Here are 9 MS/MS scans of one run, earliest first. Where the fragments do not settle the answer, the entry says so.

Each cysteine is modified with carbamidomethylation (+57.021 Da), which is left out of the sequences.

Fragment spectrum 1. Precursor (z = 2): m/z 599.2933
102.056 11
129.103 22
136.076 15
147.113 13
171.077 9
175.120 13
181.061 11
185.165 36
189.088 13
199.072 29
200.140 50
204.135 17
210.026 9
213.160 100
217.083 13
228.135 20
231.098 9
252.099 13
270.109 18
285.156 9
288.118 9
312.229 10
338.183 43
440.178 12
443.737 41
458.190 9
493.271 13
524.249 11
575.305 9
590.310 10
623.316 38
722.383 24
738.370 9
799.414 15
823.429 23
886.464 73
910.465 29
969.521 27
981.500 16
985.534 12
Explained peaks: {"175.120": "y1", "338.183": "y2", "524.249": "y4", "623.316": "y5", "722.383": "y6", "823.429": "y7", "910.465": "y8", "981.500": "y9", "217.083": "b2", "288.118": "b3", "199.072": "b2-H2O", "270.109": "b3-H2O", "458.190": "b5-H2O", "102.056": "a1", "189.088": "a2", "136.076": "immonium Y"}
Peptide matches:
1. [Acetyl]-SSASTVVADYR, 80%
2. something else, 20%

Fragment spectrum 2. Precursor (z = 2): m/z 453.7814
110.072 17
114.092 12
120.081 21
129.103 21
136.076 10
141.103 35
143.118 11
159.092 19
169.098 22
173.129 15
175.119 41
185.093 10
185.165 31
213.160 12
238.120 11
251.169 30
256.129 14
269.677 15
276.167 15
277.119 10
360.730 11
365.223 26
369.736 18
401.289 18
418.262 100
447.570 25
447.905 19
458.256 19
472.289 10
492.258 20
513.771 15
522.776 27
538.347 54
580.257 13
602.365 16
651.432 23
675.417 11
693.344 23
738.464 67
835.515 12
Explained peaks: {"175.119": "y1", "401.289": "y3", "538.347": "y4", "269.677": "y4 2+", "651.432": "y5", "738.464": "y6", "369.736": "y6 2+", "835.515": "y7", "418.262": "y7 2+", "169.098": "b2", "256.129": "b3", "360.730": "y6-H2O 2+", "238.120": "b3-H2O", "141.103": "a2", "185.093": "int(PS)", "110.072": "immonium H"}
Peptide matches:
1. APSIHLIR, 99%
Modifications: none; Elemental formula: C41H71N13O10; Calculated mass: 905.5447 Da; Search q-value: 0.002

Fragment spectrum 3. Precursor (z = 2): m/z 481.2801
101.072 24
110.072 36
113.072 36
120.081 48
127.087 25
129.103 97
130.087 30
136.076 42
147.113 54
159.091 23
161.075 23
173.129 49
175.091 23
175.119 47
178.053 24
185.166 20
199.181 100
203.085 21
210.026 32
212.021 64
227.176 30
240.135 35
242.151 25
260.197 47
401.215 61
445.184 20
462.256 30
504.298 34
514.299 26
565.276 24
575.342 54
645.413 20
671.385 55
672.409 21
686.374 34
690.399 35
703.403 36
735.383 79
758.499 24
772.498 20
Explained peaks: {"147.113": "y1", "260.197": "y2", "462.256": "y4", "575.342": "y5", "703.403": "y6", "129.103": "y1-H2O", "130.087": "y1-NH3", "686.374": "y6-NH3", "240.135": "b3-H2O", "101.072": "immonium Q"}
Peptide matches:
1. GSLQISDLK selected as M+1, 90%
Modifications: none; Elemental formula: C41H73N11O15; Calculated mass: 959.5288 Da; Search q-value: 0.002

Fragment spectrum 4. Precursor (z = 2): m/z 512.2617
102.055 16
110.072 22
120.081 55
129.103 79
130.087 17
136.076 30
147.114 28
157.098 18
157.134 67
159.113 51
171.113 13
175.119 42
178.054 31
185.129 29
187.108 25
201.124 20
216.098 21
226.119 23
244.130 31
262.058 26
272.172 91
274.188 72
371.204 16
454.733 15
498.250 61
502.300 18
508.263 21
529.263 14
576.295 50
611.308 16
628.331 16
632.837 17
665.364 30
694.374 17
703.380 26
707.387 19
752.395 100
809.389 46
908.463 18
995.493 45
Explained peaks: {"175.119": "y1", "274.188": "y2", "502.300": "y4", "665.364": "y5", "752.395": "y6", "371.204": "y3-H2O", "244.130": "a3", "136.076": "immonium Y"}
Peptide matches:
1. N[Deamidated]GVSYIDVR, 95%
Modifications: deamidation on N1; Elemental formula: C44H70N12O16; Calculated mass: 1022.5033 Da; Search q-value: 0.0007

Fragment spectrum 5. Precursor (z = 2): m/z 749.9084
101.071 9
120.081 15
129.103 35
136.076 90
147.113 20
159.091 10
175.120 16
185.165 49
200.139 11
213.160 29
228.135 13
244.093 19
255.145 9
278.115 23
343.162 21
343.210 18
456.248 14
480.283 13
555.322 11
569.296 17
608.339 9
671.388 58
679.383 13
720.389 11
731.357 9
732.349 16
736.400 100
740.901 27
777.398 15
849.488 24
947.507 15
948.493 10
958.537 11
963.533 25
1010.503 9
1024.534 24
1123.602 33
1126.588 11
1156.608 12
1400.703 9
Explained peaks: {"175.120": "y1", "343.210": "y3", "958.537": "y8", "671.388": "y11 2+", "1156.608": "b9", "255.145": "y2-NH3", "740.901": "precursor-H2O 2+", "136.076": "immonium Y"}
Peptide matches:
1. [Acetyl]-DRLNPLYLEAPR, 30%
2. something else, 70%

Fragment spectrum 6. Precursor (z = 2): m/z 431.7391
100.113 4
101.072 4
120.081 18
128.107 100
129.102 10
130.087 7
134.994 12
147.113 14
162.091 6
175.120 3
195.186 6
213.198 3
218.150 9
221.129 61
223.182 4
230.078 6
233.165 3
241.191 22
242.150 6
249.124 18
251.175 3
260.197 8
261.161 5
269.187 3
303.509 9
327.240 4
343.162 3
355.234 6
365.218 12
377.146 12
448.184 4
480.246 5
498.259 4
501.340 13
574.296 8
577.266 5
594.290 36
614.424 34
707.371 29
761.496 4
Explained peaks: {"147.113": "y1", "218.150": "y2", "365.218": "y3", "480.246": "y4", "594.290": "y5", "707.371": "y6", "269.187": "b2", "498.259": "b4", "129.102": "y1-H2O", "130.087": "y1-NH3", "577.266": "y5-NH3", "251.175": "b2-H2O", "128.107": "a1", "241.191": "a2", "355.234": "a3", "230.078": "int(ND)", "343.162": "int(LND)", "377.146": "int(NDF)", "448.184": "int(NDFA)", "120.081": "immonium F"}
Peptide matches:
1. [Acetyl]-ILNDFAK, 85%
2. something else, 15%
Modifications: acetylation on the N-terminus; Elemental formula: C40H63N9O12; Calculated mass: 861.4596 Da; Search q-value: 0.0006

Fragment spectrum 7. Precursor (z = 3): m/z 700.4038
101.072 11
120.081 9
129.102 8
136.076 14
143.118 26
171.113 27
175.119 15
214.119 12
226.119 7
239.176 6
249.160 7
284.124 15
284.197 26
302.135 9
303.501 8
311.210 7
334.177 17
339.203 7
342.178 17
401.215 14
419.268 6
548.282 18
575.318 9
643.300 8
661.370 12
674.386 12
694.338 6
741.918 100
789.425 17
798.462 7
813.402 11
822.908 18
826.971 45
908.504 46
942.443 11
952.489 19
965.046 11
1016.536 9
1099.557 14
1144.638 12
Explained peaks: none made
Peptide matches: unknown

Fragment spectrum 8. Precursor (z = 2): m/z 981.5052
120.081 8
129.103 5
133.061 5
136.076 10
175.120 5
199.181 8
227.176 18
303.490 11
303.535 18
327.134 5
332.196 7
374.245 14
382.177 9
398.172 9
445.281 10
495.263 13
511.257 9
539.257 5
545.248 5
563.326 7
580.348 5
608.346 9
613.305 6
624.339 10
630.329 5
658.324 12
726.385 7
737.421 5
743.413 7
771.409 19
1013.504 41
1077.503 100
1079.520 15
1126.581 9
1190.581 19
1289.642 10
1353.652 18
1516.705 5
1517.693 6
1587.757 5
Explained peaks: {"175.120": "y1", "1077.503": "y10", "539.257": "y10 2+", "1190.581": "y11", "1353.652": "y12", "1516.705": "y13", "1587.757": "y14", "227.176": "b2", "374.245": "b3", "445.281": "b4", "608.346": "b5", "771.409": "b6", "1013.504": "y10-CH4SO", "199.181": "a2", "580.348": "a5", "743.413": "a6", "327.134": "int(YY)", "332.196": "int(LFA)", "382.177": "int(FAY)", "398.172": "int(AYY)", "495.263": "int(LFAY)", "511.257": "int(AYYL)", "120.081": "immonium F", "136.076": "immonium Y"}
Peptide matches:
1. LLFAYYLPSGGM[Oxidation]ETLNR selected as M+1, 85%
2. something else, 15%
Modifications: oxidation on M12; Elemental formula: C90H137N21O26S; Calculated mass: 1959.9764 Da; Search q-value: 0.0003

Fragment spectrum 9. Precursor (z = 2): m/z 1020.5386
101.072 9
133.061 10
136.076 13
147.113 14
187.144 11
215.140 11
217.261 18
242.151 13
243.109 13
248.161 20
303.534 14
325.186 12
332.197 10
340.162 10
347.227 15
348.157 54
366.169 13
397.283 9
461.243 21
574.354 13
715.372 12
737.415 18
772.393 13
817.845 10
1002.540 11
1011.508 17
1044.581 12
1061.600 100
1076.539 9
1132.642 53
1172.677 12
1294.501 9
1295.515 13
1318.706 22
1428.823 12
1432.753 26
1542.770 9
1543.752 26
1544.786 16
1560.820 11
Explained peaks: {"147.113": "y1", "248.161": "y2", "347.227": "y3", "574.354": "y5", "737.415": "y6", "1061.600": "y9", "1132.642": "y10", "1318.706": "y11", "1432.753": "y12", "1560.820": "y13", "366.169": "b3", "1044.581": "y9-NH3", "772.393": "y13-NH3 2+", "348.157": "b3-H2O", "461.243": "b4-H2O", "1011.508": "precursor-NH3 2+", "187.144": "int(TI-CO)", "215.140": "int(TI)", "242.151": "int(IQ)", "243.109": "int(QN)", "325.186": "int(PNI)", "101.072": "immonium Q", "136.076": "immonium Y"}
Peptide matches:
1. YTTIQNWAPNIYNLVTK selected as M+1, 99%
Modifications: none; Elemental formula: C95H143N23O27; Calculated mass: 2038.0524 Da; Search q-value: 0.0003

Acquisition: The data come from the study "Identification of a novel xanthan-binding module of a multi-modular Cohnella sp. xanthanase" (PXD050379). Organism(s): Cohnella sp. Sample conditions: strain: 56 VKM B-36720; genome: JAZDQE000000000; material: culture supernatant (secretome); extract: in-gel tryptic digest. Enzymatic digestion was performed using trypsin. Run on Q Exactive HF, fragmented with HCD.